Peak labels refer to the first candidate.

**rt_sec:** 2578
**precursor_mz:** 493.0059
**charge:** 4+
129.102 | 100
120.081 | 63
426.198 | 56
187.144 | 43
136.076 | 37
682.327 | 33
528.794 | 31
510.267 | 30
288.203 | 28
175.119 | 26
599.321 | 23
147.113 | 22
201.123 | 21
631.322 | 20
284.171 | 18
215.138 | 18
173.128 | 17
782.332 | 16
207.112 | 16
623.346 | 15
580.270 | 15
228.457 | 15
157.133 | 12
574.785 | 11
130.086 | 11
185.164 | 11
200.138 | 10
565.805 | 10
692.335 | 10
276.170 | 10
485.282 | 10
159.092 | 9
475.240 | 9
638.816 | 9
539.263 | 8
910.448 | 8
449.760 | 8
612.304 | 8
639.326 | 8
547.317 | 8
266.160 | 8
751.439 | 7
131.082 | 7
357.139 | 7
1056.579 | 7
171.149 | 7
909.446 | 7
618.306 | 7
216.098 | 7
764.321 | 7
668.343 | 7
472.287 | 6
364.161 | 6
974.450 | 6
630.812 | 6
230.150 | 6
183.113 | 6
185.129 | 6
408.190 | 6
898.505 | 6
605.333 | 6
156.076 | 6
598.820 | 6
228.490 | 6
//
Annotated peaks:
147.113	y1 +K
284.171	y2 +H
207.112	y3^2 +E
510.267	y4 +P
623.346	y5 +L
751.439	y6 +K
898.505	y7 +F
449.760	y7^2
485.282	y8^2 +A
1056.579	y9 +S
528.794	y9^2
129.102	y1-H2O
130.086	y1-NH3
266.160	y2-H2O
605.333	y5-H2O
426.198	b4-H2O
580.270	b6-H2O
782.332	b8-H2O
357.139	internal DPGS
364.161	internal PEH
120.081	Imm-F
Proposed peptide: EAKDPGSDISAFKLPEHK, probability 99%
PTMs: none; Elemental formula: C87H137N23O29; Theoretical neutral mass: 1967.9953 Da; Intensity explained: 46%; Cleavages seen: 9 of 17

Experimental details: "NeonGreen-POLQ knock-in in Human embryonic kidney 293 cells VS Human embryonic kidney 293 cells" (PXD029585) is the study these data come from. The sample was taken from Homo sapiens. Recorded for this sample: strain: HEK-293T; material: nuclear extract; extract: mNeonGreen-Trap immunoprecipitation. The digesting enzyme was trypsin. How were the spectra acquired? On Orbitrap Exploris 480, using HCD.